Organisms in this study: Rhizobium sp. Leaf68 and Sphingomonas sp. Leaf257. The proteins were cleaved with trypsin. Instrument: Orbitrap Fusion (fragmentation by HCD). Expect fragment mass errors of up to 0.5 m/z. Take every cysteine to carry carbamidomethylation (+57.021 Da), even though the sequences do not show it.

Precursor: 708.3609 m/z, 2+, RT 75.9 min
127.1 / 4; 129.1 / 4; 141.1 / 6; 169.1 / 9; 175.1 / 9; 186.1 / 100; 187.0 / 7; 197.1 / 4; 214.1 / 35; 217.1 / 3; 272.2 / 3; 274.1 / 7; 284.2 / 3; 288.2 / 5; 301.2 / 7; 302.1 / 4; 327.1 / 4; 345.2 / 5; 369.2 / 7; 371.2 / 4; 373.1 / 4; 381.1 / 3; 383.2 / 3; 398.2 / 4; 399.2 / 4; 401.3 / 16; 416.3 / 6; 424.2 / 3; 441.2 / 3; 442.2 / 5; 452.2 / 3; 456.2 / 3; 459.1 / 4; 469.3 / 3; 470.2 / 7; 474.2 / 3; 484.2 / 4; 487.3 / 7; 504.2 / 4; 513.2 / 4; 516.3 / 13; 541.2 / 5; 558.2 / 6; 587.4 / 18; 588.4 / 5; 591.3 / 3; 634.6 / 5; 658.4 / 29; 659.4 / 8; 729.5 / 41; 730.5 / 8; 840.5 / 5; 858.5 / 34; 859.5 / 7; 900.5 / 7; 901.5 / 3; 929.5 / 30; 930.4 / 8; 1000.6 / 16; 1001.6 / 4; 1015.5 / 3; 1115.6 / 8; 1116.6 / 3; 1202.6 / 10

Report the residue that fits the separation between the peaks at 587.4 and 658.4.
The spacing of 71.0 matches alanine (A), whose residue mass is 71.0.

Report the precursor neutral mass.
1414.707 Da, the result of (m/z minus 1.00728) times 2.

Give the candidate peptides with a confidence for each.
NVSDAAEAAADILR
Match probability: 99%

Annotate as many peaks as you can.
175.1 = y1; 186.1 = a2; 197.1 = b2-NH3; 214.1 = b2; 284.2 = b3-NH3; 288.2 = y2; 301.2 = b3; 398.2 = b4-H2O; 399.2 = b4-NH3; 401.3 = y3; 416.3 = b4; 469.3 = b5-H2O; 470.2 = b5-NH3; 487.3 = b5; 516.3 = y4; 541.2 = b6-NH3; 587.4 = y5; 588.4 = y5 M+1; 658.4 = y6; 659.4 = y6 M+1; 729.5 = y7; 730.5 = y7 M+1; 840.5 = y8-H2O; 858.5 = y8; 859.5 = y8 M+1; 900.5 = b10; 901.5 = b10 M+1; 929.5 = y9; 930.4 = y9 M+1; 1000.6 = y10; 1001.6 = y10 M+1; 1015.5 = b11; 1115.6 = y11; 1116.6 = y11 M+1; 1202.6 = y12